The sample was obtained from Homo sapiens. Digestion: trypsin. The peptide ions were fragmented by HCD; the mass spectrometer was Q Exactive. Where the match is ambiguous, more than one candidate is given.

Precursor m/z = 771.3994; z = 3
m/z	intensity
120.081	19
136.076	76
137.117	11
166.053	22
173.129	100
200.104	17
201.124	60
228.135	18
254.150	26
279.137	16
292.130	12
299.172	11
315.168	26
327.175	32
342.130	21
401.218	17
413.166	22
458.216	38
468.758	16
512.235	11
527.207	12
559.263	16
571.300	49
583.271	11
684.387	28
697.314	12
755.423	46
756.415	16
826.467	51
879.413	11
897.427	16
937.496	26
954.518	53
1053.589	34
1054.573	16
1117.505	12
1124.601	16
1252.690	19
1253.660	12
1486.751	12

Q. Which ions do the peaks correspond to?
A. 327.175 (y3 +GDK(+8)); 458.216 (y4 +M); 571.300 (y5 +L); 684.387 (y6 +I); 755.423 (y7 +A); 826.467 (y8 +A); 954.518 (y9 +Q); 1053.589 (y10 +V); 1124.601 (y11 +A); 1252.690 (y13 +GA); 201.124 (b2 +SI); 315.168 (b3 +N); 897.427 (b9); 1117.505 (b11 +YG); 137.117 (y1-H2O); 937.496 (y9-NH3); 468.758 (y9-H2O^2); 879.413 (b9-H2O); 173.129 (a2); 200.104 (int. QA); 228.135 (int. IN); 292.130 (int. AYG); 299.172 (int. AVQ); 342.130 (int. PDE); 413.166 (int. PDEA); 512.235 (int. PDEAV); 583.271 (int. PDEAVA); 136.076 (imm Y)

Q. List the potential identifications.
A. SINPDEAVAYGAAVQAAILMGDK(+8)
Certainty: 99%